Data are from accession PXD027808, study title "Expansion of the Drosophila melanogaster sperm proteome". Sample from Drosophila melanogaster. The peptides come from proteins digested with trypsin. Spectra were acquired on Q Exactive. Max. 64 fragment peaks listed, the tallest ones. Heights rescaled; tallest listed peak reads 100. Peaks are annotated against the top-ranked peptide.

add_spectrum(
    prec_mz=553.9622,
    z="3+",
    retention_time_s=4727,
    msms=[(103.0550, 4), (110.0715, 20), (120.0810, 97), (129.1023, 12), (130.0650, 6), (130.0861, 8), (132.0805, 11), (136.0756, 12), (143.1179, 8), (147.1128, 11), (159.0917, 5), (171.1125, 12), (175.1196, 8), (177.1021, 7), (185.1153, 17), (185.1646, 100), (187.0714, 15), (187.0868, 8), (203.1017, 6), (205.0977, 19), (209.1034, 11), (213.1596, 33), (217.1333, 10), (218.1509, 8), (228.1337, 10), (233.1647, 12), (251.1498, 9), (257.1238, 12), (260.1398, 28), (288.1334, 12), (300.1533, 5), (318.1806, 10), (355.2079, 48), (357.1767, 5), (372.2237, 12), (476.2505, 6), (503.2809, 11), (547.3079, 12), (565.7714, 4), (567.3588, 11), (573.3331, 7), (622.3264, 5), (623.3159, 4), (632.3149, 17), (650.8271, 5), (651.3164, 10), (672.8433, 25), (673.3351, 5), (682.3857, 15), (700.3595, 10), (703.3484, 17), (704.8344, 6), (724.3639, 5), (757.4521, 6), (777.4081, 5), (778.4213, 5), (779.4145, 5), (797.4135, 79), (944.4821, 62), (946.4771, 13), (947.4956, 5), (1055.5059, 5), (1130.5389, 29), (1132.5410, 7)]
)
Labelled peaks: {"y1": 147.1128, "y2": 218.1509, "y3": 355.2079, "y5": 567.3588, "y6": 682.3857, "y7": 797.4135, "y8": 944.4821, "y10": 1130.5389, "y10(2+)": 565.7714, "y11(2+)": 622.3264, "y12(2+)": 650.8271, "y13(2+)": 724.3639, "b2": 213.1596, "y1-18": 129.1023, "y1-17": 130.0861, "y9-18": 1055.5059, "a2": 185.1646, "int GL-28": 143.1179, "int GL": 171.1125, "int FG-28": 177.1021, "int GE": 187.0714, "int FG": 205.0977, "int HA": 209.1034, "int GLG": 228.1337, "int LGE": 300.1533, "int IFG": 318.1806, "int GLGE": 357.1767, "immonium H": 110.0715, "immonium F": 120.0810}
Match: VIFGLGEFN[+0.9840]DLVHAK
Conf.: near certain, 99%
Modified residues: deamidation on N9
Calculated monoisotopic mass: 1658.8668 Da
Intensity explained: 66%
Bonds covered: 11 of 14
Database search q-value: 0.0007
Protein match: Choline/carnitine acyltransferase domain-containing protein (Dmel\CG5265, Q9VEM4)
Location: 154-168
Precursor neutral mass: 1658.865 Da
Order taken from the database: V1-I2, G6-E7, L11-V12